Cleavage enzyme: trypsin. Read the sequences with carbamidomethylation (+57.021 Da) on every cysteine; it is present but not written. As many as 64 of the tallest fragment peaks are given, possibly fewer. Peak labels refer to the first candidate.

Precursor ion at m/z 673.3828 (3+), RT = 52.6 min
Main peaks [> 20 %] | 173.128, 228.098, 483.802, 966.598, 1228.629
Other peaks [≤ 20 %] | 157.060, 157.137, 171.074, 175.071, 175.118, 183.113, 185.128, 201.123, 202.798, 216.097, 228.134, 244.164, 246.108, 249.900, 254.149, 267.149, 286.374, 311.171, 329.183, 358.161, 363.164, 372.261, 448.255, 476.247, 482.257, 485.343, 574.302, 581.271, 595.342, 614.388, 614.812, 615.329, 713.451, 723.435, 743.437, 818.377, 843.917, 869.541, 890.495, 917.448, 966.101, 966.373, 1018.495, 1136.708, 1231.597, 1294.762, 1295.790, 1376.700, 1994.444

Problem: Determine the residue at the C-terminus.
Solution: That is lysine (K).

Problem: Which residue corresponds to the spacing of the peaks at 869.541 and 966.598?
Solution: The match is proline (P): gap 97.057, residue mass 97.053.

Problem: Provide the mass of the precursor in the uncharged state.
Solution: 2017.127 Da = 3 × (m/z − 1.00728).

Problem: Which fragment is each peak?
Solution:
157.06 → b2-18
175.07 → b2
216.10 → internal SAG
228.10 → b3-18
244.16 → y2
246.11 → b3
254.15 → internal PGV
329.18 → internal SAGI
363.16 → internal FSAG
372.26 → y3
482.26 → internal PGVVE
483.80 → y9^2
485.34 → y4
595.34 → internal PGVVEI
614.39 → y5
713.45 → y6
869.54 → y8
966.60 → y9
1136.71 → y11
1294.76 → y13

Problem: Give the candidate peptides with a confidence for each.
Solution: SSALAFFSAGIPGVVEIKPK - 0.99

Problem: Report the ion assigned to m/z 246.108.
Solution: The ion at m/z 246.108 is b3, corresponding to the first 3 residues (SSA), charge 1+.